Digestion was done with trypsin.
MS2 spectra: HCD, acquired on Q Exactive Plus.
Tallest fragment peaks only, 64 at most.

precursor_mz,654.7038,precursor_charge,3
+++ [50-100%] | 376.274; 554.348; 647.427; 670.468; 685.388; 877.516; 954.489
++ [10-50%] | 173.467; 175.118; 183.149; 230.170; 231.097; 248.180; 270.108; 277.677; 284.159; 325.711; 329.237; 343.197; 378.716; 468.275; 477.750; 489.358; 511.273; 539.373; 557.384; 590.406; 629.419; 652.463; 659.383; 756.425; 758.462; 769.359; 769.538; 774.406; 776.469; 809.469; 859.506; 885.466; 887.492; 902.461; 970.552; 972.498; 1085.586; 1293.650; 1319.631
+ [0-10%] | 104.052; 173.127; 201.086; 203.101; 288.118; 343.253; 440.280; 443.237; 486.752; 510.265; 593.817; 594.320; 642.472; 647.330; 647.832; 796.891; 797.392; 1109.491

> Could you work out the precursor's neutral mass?
Take the m/z, subtract 1.00728, multiply what remains by 3, and you get 1961.090 Da.

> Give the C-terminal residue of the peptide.
Lysine, written K.

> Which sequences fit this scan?
(tmt)-VPQMAESITEGTLK(tmt)
Estimated confidence: 99%

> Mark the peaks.
y1 376.27
y2 489.36
y3 590.41
y4 647.43
y5 776.47
y6 877.52
b1 329.24
b3 554.35
b4 685.39
b5 756.43
b6 885.47
b7 972.50
b8 1085.59
y4-H2O 629.42
y5-H2O 758.46
y6-H2O 859.51
b7-H2O 954.49
int AE 201.09
int TE-CO 203.10
int TE 231.10
int AES-H2O 270.11
int AES 288.12
imm. M 104.05
whole tag 230.17

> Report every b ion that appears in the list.
b1, b3, b4, b5, b6, b7 and b8.